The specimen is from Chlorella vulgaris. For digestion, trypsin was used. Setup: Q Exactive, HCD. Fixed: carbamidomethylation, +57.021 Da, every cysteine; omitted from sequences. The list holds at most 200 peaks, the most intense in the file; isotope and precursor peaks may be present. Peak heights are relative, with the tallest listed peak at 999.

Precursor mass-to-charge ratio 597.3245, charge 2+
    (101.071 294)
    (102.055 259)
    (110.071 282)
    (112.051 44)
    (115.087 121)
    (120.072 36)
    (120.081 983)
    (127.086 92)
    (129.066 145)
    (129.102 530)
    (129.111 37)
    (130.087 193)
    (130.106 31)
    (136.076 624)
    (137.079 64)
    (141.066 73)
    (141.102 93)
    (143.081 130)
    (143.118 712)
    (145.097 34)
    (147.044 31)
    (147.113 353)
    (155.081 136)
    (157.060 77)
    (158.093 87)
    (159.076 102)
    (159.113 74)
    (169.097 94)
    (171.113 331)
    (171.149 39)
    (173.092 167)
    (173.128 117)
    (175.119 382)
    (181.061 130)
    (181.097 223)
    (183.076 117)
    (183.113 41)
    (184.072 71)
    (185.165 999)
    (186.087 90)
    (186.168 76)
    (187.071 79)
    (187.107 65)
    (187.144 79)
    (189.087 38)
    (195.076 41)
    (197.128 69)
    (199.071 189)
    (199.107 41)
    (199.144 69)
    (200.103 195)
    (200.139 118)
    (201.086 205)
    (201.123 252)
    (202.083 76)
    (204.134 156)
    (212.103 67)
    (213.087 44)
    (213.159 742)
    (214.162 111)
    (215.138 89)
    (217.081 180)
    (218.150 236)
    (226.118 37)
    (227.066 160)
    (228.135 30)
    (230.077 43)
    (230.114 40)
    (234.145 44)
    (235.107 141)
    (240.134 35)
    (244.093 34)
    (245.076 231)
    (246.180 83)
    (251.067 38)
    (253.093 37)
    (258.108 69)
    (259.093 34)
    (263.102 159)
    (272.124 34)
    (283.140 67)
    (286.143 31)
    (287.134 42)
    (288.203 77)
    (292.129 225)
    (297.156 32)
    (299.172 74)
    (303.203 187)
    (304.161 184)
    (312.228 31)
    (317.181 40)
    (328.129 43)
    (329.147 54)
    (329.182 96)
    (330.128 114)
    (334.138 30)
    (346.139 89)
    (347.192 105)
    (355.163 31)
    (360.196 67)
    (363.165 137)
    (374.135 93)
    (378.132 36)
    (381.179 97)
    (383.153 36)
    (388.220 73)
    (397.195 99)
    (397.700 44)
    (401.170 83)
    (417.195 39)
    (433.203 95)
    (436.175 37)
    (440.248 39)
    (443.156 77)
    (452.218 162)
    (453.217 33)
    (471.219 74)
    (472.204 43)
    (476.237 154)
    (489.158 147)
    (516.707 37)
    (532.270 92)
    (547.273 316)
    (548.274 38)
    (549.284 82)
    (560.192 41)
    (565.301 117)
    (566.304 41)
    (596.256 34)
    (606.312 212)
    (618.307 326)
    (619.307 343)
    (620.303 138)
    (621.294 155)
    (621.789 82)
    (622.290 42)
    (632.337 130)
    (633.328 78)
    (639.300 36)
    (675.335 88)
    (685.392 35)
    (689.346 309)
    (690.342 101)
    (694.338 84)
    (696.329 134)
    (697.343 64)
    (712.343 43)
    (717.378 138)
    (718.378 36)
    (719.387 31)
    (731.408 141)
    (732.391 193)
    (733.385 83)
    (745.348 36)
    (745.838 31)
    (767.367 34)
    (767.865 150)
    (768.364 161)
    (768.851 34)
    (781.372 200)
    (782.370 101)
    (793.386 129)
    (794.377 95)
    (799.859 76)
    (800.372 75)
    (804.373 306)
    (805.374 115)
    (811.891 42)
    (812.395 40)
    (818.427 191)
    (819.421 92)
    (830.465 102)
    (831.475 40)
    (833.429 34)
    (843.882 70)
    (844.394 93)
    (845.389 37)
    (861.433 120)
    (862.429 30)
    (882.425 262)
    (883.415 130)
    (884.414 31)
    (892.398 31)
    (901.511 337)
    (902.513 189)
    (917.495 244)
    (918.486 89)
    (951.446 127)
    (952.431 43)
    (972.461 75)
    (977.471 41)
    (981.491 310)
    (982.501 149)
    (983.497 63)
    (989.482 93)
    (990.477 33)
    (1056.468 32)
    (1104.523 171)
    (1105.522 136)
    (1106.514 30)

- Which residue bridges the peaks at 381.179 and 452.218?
  The residue mass of alanine (A) is 71.037, which matches the gap of 71.039.

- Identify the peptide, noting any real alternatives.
  IVVTSEIAM[Oxidation]SK (confidence 99%)

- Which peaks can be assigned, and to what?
  185.165 = a2, 213.159 = b2, 129.102 = y1-H2O, 147.113 = y1, 981.491 = y9, 882.425 = y8, 102.055 = immonium E, 917.495 = y9-CH4SO, 781.372 = y7, 130.087 = y1-NH3, 818.427 = y8-CH4SO, 452.218 = y4, 982.501 = y9 isotope, 717.378 = y7-CH4SO, 363.165 = y3-H2O, 565.301 = y5, 214.162 = b2 isotope, 782.370 = y7 isotope, 381.179 = y3, 433.203 = y8-NH3²⁺, 532.270 = y10-NH3²⁺, 694.338 = y6, 186.168 = a2 isotope, 388.220 = y4-CH4SO, 983.497 = y9 2nd isotope, 234.145 = y2, 566.304 = y5 isotope, 317.181 = y3-CH4SO, 718.378 = y7-CH4SO isotope, 453.217 = y4 isotope, 312.228 = b3, 719.387 = y7-CH4SO 2nd isotope, 130.106 = y1-H2O isotope
Likely interfering peptide: VAQM[Oxidation]VHDQELSVEER [z=3] - 171.113 = b2, 175.119 = y1, 299.172 = b3, 304.161 = y2, 619.307 = y5, 732.391 = y6, 861.433 = y7, 989.482 = y8, 1104.523 = y9